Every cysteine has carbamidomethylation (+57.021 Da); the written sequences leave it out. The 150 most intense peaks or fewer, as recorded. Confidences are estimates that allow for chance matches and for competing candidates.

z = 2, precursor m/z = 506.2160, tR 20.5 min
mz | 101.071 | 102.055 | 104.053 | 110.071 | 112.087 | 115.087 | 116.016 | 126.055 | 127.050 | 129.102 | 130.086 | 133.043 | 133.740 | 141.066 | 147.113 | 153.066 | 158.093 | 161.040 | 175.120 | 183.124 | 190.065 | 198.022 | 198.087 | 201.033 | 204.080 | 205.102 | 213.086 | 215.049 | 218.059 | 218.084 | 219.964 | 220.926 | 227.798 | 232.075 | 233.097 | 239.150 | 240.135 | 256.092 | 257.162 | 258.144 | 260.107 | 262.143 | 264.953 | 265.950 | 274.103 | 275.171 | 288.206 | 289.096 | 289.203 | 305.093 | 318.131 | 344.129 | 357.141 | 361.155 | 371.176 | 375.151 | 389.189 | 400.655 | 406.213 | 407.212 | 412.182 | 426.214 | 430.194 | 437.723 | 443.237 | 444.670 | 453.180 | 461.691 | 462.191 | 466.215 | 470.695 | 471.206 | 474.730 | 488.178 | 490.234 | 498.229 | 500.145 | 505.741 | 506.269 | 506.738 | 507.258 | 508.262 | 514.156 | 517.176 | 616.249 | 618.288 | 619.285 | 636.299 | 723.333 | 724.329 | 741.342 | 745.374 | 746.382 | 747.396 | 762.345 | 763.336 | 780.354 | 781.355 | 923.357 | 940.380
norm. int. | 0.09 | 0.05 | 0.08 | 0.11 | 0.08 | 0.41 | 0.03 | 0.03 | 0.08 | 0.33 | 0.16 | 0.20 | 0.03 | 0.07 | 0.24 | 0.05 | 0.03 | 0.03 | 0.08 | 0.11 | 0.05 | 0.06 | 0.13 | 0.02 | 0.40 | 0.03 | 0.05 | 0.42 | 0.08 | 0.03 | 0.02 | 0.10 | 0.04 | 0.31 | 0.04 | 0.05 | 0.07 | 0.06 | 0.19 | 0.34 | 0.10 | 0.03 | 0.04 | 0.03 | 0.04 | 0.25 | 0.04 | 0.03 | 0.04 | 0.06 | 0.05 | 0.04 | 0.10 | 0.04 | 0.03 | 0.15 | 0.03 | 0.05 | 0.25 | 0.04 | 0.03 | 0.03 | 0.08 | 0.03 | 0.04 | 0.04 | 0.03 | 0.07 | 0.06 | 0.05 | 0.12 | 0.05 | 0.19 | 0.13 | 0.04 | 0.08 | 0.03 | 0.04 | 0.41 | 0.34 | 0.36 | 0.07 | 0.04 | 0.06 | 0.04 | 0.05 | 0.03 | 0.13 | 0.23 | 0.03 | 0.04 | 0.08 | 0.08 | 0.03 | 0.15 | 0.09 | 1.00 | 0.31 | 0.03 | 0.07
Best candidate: ACGSETMQK (confidence 0.99)
Calculated monoisotopic mass: 1010.4161 Da
Share of listed intensity explained: 53%
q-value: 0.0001
Organism: Mus musculus
Neutral mass: 1010.417 Da
Peak annotations: imm(Q) = 101.071, imm(E) = 102.055, imm(M) = 104.053, y1-H2O+ = 129.102, y1-NH3+ = 130.086, imm(C(cam)) = 133.043, y1+ = 147.113, internal CG-CO = 190.065, a2+ = 204.080, internal TM-CO = 205.102, internal CG = 218.059, b2+ = 232.075, internal TM = 233.097, internal GSE-H2O = 256.092, y2-H2O+ = 257.162, y2-NH3+ = 258.144, internal MQ = 260.107, internal GSE = 274.103, y2+ = 275.171, b3+ = 289.096, internal CGS = 305.093, internal SET = 318.131, internal TMQ = 361.155, internal GSET = 375.151, y3+ = 406.213, y8-H2O++ = 461.691, y8-H2O++ 13C = 462.191, y8++ = 470.695, y4-NH3+ = 490.234, y5-H2O+ = 618.288, y5-H2O+ 13C = 619.285, y5+ = 636.299, y6+ = 723.333, y7-H2O+ = 762.345, y7+ = 780.354, y7+ 13C = 781.355, y8-NH3+ = 923.357, y8+ = 940.380

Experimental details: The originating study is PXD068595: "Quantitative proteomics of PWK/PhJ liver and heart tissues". Origin (species): Mus musculus. Experimental condition: strain: PWK/PhJ; material: heart. Enzyme: trypsin. The instrument was Orbitrap Exploris 480, and the fragmentation method was HCD.